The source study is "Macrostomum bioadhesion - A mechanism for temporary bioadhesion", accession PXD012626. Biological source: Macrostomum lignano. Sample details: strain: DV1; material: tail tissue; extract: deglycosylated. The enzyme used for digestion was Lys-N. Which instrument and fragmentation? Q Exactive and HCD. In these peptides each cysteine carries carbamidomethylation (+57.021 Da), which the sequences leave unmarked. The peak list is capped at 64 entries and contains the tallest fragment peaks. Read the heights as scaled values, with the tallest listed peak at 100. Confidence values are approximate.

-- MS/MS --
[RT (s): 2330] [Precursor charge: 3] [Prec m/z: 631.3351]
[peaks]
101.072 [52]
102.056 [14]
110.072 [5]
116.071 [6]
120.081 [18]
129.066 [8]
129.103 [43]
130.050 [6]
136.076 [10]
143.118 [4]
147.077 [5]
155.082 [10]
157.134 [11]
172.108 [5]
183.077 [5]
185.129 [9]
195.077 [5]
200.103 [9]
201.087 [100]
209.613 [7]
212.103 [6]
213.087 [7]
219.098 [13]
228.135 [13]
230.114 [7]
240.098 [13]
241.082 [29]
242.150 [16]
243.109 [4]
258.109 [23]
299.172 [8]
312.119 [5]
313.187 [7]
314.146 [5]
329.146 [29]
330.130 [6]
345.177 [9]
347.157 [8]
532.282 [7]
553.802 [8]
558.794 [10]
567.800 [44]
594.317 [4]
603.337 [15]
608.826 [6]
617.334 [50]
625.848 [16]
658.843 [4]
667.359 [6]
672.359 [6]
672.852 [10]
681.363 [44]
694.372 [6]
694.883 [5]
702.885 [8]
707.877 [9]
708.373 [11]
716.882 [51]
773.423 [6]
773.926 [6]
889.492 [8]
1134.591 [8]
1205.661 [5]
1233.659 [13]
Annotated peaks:
- y2, 219.098
- y3, 347.157
- b3, 345.177
- b7, 889.492
- b9²⁺, 532.282
- b10, 1134.591
- b10²⁺, 567.800
- b11, 1233.659
- b11²⁺, 617.334
- b12²⁺, 681.363
- b13²⁺, 716.882
- b14²⁺, 773.423
- y2-H2O, 201.087
- y3-H2O, 329.146
- y3-NH3, 330.130
- b5-NH3²⁺, 299.172
- b10-H2O²⁺, 558.794
- b11-NH3²⁺, 608.826
- b12-H2O²⁺, 672.359
- b12-NH3²⁺, 672.852
- b13-H2O²⁺, 707.877
- b13-NH3²⁺, 708.373
- a11, 1205.661
- int(AL-CO), 157.134
- int(QA-CO), 172.108
- int(AL), 185.129
- int(QA), 200.103
- int(VQ), 228.135
- int(QE-CO), 230.114
- int(QE-H2O), 240.098
- int(LQ), 242.150
- int(QE), 258.109
- int(QAL), 313.187
- immonium Q, 101.072
- immonium E, 102.056
- immonium F, 120.081
- b14²⁺ 13C, 773.926
Shortlist:
  KTDLRFQSSAVQALQEA: 99%
Molecular formula: C81H134N24O28
Calculated mass: 1890.9799 Da
Error: +1.9 ppm
Cleavages seen: 9 of 16
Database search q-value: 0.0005
Order taken from the database: K1-D3, L4-Q7, E16-A17